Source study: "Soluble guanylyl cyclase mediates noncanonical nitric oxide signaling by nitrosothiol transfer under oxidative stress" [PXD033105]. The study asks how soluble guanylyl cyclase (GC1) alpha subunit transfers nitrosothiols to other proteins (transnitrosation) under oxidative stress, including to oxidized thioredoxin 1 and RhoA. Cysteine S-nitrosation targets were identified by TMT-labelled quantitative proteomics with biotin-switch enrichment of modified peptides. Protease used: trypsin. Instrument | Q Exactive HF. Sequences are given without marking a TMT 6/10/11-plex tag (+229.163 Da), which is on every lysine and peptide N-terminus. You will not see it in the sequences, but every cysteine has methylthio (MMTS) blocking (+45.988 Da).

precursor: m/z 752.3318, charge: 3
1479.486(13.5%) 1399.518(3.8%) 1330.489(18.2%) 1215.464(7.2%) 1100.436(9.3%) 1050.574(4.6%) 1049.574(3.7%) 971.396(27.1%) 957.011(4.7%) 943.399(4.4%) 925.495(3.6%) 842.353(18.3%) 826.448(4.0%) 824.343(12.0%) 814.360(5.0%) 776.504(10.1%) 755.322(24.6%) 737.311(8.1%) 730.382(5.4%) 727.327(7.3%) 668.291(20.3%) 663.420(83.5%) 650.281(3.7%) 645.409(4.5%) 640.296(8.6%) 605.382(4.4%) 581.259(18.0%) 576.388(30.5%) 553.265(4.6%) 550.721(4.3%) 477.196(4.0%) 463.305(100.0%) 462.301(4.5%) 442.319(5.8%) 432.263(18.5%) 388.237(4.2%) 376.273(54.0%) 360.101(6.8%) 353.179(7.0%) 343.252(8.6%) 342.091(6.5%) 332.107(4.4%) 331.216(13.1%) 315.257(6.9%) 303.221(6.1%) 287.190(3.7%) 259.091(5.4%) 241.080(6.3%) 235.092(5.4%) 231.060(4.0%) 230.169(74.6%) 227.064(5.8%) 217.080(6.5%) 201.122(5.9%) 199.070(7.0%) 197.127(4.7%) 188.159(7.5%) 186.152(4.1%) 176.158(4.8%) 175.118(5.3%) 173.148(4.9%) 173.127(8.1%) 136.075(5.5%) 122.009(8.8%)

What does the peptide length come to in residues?
The peptide has 16 residues.

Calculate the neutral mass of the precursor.
With 1.00728 as the proton mass, (m/z − 1.00728) × 3 = 2253.974 Da.

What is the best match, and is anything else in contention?
1. TTCSSSEEDDCISLSK (99%)

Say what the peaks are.
y1 +K 376.273
y2 +S 463.305
y3 +L 576.388
y4 +S 663.420
y5 +I 776.504
y6 +C 925.495
b1 +T 331.216
b2 +T 432.263
b3 +C 581.259
b4 +S 668.291
b5 +S 755.322
b6 +S 842.353
b7 +E 971.396
b8 +E 1100.436
b9 +D 1215.464
b10 +D 1330.489
b11 +C 1479.486
y4-H2O 645.409
b4-H2O 650.281
b5-H2O 737.311
b6-H2O 824.343
a1 303.221
a3 553.265
a4 640.296
a5 727.327
a6 814.360
a7 943.399
internal IS-CO 173.127
internal SE-H2O 199.070
internal IS 201.122
internal SE 217.080
internal DD 231.060
internal EE-H2O 241.080
internal EE 259.091
internal EDD-H2O 342.091
internal EDD 360.101
cleaved tag 230.169